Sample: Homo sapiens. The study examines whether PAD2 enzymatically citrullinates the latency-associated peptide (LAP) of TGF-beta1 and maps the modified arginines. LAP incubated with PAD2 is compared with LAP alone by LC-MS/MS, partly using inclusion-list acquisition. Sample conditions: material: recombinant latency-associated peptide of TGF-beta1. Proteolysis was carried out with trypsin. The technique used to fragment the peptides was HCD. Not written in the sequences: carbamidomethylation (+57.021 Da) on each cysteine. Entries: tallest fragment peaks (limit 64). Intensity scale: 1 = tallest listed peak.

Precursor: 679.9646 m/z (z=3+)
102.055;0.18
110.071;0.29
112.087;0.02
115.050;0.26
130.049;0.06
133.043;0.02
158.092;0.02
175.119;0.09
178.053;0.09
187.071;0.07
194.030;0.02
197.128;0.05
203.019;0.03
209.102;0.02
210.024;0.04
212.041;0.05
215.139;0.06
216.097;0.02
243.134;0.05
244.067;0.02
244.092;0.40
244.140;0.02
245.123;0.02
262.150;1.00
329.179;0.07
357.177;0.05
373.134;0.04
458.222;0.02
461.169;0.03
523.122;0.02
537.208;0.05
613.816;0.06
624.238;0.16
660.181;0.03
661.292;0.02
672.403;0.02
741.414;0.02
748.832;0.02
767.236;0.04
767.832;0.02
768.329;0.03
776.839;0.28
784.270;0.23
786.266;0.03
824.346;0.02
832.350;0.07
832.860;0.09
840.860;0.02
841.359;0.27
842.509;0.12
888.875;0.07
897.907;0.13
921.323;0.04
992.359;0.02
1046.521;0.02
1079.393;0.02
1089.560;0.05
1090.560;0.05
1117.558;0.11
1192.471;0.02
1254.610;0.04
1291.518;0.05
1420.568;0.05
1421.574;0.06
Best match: GGEIEGFRLSAHCSCDSR
Confidence: high, 99%
Modifications: only the fixed ones | Molecular formula: C81H128N28O30S2 | Source protein: Transforming growth factor beta-1 proprotein (TGFB1, P01137) | Position in protein: 211-228 | Residues the ladder does not order: G6-R8, C15-D16
Matched peaks: 102.055: imm(E); 110.071: imm(H); 112.087: imm(R-NH3); 115.050: b2; 133.043: imm(C(cam)); 158.092: y1-NH3; 175.119: y1; 187.071: internal GE; 209.102: internal AH; 215.139: internal EI-CO; 216.097: a3; 243.134: internal EI; 244.092: b3; 244.140: y2-H2O; 245.123: y2-NH3; 262.150: y2; 329.179: a4; 357.177: b4; 461.169: y7²⁺; 523.122: internal CSCD; 537.208: y4; 624.238: y5; 767.236: y6-NH3; 767.832: y13-H2O²⁺; 768.329: y13-NH3²⁺; 776.839: y13²⁺; 784.270: y6; 832.350: y14-H2O²⁺; 832.860: y14-NH3²⁺; 841.359: y14²⁺; 888.875: b16²⁺; 897.907: y15²⁺; 921.323: y7; 992.359: y8; 1046.521: b10; 1079.393: y9; 1089.560: a11; 1090.560: a11 iso1; 1117.558: b11; 1192.471: y10; 1254.610: b12